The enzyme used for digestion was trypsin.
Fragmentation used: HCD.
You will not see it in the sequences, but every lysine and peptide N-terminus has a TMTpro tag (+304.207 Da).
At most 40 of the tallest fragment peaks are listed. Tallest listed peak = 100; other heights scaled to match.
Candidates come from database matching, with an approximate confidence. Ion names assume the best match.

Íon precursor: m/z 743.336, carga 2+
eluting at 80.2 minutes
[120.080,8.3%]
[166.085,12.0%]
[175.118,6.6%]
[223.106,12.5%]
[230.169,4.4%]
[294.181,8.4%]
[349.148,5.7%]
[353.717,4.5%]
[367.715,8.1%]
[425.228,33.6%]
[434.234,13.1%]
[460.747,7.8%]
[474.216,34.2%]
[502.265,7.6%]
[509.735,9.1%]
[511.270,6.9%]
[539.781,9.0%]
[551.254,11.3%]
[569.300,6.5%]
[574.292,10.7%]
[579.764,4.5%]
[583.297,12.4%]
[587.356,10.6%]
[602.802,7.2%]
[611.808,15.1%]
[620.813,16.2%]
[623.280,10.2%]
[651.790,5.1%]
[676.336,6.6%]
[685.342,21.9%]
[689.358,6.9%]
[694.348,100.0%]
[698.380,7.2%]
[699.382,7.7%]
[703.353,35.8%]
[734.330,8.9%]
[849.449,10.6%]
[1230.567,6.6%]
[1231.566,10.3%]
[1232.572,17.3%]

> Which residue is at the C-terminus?
Phenylalanine, i.e. F.

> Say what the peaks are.
| m/z | ion |
|---|---|
| 166.085 | y1 +F |
| 223.106 | y2 +G |
| 474.216 | b5 2+ |
| 509.735 | b6 2+ +A |
| 349.148 | y4-H2O |
| 587.356 | b3-H3PO4 |
| 849.449 | b5-H3PO4 |
| 425.228 | b5-H3PO4 2+ |
| 460.747 | b6-H3PO4 2+ |
| 511.270 | b7-H3PO4 2+ |
| 551.254 | b7-H2O 2+ |
| 539.781 | b8-H3PO4 2+ |
| 579.764 | b8-H2O 2+ |
| 583.297 | b9-H3PO4 2+ |
| 623.280 | b9-H2O 2+ |
| 611.808 | b10-H3PO4 2+ |
| 651.790 | b10-H2O 2+ |
| 694.348 | precursor-H3PO4 2+ |
| 734.330 | precursor-H2O 2+ |
| 120.080 | immonium F |

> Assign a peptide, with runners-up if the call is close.
RGS(ph)FDATGSGF
Confidence: 0.99